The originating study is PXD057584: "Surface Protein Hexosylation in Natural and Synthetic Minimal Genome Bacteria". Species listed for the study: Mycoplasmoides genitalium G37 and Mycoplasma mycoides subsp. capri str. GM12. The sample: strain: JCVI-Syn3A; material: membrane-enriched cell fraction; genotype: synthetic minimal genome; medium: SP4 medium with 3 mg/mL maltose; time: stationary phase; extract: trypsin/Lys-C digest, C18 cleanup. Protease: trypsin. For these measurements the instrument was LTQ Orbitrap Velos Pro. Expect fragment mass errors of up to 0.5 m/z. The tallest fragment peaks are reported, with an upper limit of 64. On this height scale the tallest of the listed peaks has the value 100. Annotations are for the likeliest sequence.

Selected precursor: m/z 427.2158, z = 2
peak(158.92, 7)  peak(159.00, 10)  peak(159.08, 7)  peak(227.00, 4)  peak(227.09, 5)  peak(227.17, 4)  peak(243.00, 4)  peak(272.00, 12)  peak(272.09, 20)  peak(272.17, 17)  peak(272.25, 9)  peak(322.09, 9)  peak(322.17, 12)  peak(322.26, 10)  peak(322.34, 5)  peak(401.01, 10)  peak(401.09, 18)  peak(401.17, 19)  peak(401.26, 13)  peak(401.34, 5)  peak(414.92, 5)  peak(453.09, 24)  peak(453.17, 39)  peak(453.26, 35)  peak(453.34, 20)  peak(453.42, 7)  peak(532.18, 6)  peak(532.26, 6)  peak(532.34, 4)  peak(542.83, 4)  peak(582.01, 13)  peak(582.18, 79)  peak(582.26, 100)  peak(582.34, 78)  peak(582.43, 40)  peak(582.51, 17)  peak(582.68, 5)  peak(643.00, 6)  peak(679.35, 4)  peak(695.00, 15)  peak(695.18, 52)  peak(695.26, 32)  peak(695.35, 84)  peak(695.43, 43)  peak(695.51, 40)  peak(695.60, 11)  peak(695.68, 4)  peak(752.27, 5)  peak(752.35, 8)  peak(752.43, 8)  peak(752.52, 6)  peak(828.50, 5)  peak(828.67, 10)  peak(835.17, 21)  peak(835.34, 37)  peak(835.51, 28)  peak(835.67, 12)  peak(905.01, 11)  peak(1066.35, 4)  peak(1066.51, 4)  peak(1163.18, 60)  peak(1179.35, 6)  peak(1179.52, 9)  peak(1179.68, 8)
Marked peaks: 322.17 (y2) | 453.17 (y3) | 582.26 (y4) | 695.35 (y5) | 752.43 (y6) | 159.00 (b2) | 272.09 (b3) | 401.17 (b4) | 532.26 (b5) | 679.35 (b6)
Candidates:
1. TGLEMFR 0.75
2. TGIEMFR 0.25
Measured neutral mass: 852.417 Da